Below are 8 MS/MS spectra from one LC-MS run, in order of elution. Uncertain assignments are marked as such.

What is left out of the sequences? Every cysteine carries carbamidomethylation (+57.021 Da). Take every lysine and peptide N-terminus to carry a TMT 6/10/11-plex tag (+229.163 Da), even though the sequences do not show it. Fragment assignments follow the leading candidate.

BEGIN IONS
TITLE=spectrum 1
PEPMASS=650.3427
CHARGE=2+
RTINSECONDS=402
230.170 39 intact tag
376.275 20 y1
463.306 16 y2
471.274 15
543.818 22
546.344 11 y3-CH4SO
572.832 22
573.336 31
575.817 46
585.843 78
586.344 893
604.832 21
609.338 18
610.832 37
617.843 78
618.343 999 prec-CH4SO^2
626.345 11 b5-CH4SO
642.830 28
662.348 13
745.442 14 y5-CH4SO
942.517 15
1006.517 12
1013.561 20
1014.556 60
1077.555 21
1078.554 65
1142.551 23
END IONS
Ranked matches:
1) GGM[Oxidation]AQM[Oxidation]SK [90%]
Modifications: oxidation on M3 and oxidation on M6 | Molecular formula: C47[13C]8H96N12[15N]2O17S2 | Intensity explained: 42% | Cleavages seen: 2 of 7 | Observed mass: 1298.671 Da | Residues whose order the peaks leave open: G1-M6

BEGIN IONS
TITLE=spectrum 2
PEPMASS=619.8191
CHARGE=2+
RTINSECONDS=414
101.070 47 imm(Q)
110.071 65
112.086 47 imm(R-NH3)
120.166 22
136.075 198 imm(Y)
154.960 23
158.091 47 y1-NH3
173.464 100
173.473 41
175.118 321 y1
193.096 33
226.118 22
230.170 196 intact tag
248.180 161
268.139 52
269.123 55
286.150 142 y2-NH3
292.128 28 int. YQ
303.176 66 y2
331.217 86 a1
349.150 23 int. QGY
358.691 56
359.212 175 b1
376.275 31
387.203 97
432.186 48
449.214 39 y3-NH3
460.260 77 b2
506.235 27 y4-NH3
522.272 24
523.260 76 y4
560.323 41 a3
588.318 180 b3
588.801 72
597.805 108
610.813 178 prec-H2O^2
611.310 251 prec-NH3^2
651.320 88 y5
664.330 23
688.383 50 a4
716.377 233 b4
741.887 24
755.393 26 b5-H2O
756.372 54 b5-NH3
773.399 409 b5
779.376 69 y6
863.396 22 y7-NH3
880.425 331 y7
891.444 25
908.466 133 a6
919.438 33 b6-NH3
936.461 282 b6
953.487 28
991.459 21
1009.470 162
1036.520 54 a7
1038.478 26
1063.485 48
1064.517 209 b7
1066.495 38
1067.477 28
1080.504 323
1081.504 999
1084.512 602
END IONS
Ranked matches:
1) ETQQGYQR [99%]
Modifications: only the fixed ones | Molecular formula: C49[13C]4H84N15[15N]O18 | Intensity explained: 56% | Cleavages seen: 7 of 7 | Observed mass: 1237.624 Da | Residues whose order the peaks leave open: none

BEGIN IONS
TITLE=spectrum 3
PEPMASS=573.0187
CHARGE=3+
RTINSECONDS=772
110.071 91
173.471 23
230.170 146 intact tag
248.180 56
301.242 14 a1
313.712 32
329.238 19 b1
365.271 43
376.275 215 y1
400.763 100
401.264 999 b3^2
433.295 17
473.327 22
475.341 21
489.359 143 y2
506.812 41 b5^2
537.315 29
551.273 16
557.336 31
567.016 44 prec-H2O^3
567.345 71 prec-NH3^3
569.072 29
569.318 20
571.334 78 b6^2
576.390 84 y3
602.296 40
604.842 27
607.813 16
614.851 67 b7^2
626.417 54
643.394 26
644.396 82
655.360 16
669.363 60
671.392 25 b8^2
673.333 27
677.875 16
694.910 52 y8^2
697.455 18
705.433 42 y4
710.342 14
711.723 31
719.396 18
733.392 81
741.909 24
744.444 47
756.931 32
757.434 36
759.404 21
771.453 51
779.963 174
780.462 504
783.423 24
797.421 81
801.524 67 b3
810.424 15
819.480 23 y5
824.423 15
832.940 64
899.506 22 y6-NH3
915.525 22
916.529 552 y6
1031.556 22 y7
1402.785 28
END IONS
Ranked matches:
1) VKDPNESIK [99%]
Modifications: only the fixed ones | Molecular formula: C68[13C]12H136N15[15N]3O22 | Intensity explained: 55% | Cleavages seen: 8 of 8 | Observed mass: 1716.034 Da | Residues whose order the peaks leave open: none

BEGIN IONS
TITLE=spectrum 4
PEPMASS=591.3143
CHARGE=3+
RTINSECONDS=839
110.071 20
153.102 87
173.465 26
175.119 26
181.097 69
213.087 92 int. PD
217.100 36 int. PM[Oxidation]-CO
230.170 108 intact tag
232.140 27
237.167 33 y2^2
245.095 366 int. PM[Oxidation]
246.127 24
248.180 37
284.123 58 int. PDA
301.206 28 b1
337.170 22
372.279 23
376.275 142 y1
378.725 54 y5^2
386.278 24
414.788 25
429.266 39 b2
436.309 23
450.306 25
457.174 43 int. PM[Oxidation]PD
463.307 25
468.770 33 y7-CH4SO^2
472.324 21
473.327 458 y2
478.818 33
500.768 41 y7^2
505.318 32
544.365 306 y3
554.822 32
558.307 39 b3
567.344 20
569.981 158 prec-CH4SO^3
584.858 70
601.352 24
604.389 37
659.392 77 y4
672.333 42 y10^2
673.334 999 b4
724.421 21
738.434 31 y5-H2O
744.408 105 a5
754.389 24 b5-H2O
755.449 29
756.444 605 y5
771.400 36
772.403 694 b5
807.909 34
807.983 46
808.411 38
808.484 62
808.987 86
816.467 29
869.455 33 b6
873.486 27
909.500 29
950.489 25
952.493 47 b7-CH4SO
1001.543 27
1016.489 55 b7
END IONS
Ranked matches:
1) AQEDVPM[Oxidation]PDAPK [99%]
Modifications: oxidation on M7 | Molecular formula: C71[13C]8H128N16[15N]2O25S | Intensity explained: 79% | Cleavages seen: 11 of 11 | Observed mass: 1770.921 Da | Residues whose order the peaks leave open: none

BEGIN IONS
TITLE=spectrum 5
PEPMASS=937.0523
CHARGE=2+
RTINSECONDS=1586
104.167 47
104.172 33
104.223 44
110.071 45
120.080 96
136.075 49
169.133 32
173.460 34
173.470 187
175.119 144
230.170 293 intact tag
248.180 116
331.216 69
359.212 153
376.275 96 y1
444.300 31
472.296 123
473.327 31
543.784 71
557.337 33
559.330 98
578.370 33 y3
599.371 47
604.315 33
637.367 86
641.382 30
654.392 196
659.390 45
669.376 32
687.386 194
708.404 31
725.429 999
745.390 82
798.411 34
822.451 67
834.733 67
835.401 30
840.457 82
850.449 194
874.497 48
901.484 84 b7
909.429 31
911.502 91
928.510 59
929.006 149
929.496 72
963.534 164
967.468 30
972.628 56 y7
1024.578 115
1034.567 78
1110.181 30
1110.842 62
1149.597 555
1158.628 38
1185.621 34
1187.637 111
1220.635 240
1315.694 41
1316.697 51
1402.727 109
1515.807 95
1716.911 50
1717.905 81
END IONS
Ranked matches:
1) IGSEGVEPLALTTK [60%]
Observed mass: 1872.090 Da

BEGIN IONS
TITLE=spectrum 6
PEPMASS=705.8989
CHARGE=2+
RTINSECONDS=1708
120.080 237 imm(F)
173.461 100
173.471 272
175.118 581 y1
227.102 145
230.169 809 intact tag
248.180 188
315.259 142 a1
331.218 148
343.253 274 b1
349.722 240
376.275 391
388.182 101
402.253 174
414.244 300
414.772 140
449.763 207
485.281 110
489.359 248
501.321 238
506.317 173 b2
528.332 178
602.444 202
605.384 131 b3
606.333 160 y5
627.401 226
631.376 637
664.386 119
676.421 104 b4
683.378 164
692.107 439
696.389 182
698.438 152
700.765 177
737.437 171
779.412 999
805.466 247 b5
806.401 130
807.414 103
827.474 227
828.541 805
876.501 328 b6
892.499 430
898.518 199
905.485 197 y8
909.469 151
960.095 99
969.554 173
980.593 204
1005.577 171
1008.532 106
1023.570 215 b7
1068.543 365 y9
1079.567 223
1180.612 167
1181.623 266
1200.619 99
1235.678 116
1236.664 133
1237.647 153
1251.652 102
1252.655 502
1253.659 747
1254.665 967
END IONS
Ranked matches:
1) LYVAEAFVNR [98%]
Modifications: only the fixed ones | Molecular formula: C63[13C]4H104N15[15N]O17 | Intensity explained: 23% | Cleavages seen: 8 of 9 | Observed mass: 1409.783 Da | Residues whose order the peaks leave open: V8-N9
Likely co-fragmented peptide: TAVYDLLTER [z=2] - 402.253 (b2), 501.321 (b3), 631.376 (y5), 664.386 (b4), 779.412 (b5), 892.499 (b6), 909.469 (y7), 1005.577 (b7), 1008.532 (y8), 1079.567 (y9)

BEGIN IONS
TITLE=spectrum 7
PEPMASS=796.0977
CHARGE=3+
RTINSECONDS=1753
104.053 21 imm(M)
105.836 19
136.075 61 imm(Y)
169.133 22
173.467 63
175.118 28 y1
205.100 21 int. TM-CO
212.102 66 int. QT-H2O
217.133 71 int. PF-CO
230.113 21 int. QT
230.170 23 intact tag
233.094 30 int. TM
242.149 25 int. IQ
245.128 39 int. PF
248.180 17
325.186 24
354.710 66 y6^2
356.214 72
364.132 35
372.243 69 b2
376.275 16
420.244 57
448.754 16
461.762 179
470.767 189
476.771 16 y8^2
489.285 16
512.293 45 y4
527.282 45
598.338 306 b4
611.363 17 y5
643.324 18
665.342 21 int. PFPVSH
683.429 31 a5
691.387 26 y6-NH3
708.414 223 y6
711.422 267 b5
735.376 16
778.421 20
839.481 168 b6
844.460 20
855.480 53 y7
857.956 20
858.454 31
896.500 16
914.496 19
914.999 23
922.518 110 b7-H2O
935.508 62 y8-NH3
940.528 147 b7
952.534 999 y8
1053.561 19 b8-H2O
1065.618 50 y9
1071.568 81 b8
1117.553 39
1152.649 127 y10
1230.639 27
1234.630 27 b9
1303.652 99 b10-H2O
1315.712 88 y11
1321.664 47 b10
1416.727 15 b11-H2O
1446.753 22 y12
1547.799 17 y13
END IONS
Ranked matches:
1) AAPEIQTMYSIPFPVSHIR [99%]
Modifications: only the fixed ones | Molecular formula: C107[13C]4H173N26[15N]O29S | Intensity explained: 78% | Cleavages seen: 14 of 18 | Observed mass: 2385.271 Da | Residues whose order the peaks leave open: A1-A2, P3-E4, S16-I18

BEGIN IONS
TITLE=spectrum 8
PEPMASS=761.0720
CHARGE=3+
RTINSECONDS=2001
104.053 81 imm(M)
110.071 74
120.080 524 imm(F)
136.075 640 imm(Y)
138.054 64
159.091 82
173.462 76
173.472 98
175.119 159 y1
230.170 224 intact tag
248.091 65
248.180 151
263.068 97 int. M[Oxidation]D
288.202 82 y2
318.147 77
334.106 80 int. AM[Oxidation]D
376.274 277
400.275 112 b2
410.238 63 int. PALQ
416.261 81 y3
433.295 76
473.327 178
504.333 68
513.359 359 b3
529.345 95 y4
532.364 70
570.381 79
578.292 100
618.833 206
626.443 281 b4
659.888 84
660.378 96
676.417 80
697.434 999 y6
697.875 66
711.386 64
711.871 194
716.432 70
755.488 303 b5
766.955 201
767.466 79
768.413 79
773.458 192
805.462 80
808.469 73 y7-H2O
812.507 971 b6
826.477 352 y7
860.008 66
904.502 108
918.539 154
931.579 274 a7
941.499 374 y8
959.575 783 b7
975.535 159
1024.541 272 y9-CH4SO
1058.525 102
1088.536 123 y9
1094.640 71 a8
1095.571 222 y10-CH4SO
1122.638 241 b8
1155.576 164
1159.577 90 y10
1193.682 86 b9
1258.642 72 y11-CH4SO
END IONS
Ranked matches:
1) GLILEGFYAM[Oxidation]DEPALQIR [99%]
Modifications: oxidation on M10 | Molecular formula: C101[13C]4H166N23[15N]O30S | Intensity explained: 68% | Cleavages seen: 15 of 17 | Observed mass: 2280.194 Da | Residues whose order the peaks leave open: G1-L2, P13-A14

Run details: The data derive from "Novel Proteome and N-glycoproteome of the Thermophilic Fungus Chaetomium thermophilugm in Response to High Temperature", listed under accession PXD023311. The sample was sourced from Thermochaetoides thermophila. The study asks how the thermophilic fungus Chaetomium thermophilum adapts to high temperature. Mycelia grown for 3 days at the minimum, optimum and maximum growth temperatures (30, 50 and 55 °C) were compared by TMT-labelled quantitative proteomics and HILIC-enriched N-glycoproteomics. Experimental condition: strain: CGMCC 3.17990; material: mycelium; medium: CCM medium; time: 3 days growth; temperature: 30, 50 and 55 °C mixed in one TMT set; fraction: 4. Proteins were cut into peptides with trypsin. Mass spectrometer Q Exactive Plus, fragmentation HCD.